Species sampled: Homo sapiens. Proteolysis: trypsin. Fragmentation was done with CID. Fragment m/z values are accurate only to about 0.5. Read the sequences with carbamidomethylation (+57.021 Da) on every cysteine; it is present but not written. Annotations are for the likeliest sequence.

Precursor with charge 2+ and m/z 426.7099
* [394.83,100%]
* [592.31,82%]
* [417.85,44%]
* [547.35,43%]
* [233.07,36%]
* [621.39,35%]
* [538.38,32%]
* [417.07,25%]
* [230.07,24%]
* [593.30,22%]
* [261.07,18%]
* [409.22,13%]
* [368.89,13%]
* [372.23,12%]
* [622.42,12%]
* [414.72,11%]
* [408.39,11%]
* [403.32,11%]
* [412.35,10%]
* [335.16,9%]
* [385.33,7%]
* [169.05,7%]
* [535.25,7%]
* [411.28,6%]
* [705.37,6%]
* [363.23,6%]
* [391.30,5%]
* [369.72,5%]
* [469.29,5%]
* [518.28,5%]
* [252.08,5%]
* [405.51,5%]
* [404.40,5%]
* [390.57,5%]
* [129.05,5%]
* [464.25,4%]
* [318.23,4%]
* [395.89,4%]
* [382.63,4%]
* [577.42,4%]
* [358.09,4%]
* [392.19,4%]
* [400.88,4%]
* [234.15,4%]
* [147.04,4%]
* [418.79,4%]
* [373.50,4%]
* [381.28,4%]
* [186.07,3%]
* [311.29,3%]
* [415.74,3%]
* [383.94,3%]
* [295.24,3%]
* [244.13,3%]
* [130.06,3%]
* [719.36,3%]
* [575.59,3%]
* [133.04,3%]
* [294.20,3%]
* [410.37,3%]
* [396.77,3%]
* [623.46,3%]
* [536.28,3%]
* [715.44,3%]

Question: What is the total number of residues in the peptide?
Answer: A total of 8 residues.

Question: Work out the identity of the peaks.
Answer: {"147.04": "y1 +K", "335.16": "y3 +ST", "464.25": "y4 +E", "535.25": "y5 +A", "592.31": "y6 +G", "705.37": "y7 +L", "261.07": "b2 +M(ox)L", "129.05": "y1-H2O", "230.07": "y2-H2O", "233.07": "a2", "417.85": "parent-H2O²⁺", "536.28": "y5 M+1", "593.30": "y6 M+1"}

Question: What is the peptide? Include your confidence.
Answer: M(ox)LGAESTK
Match confidence: almost certain

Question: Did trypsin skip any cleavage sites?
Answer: No, none.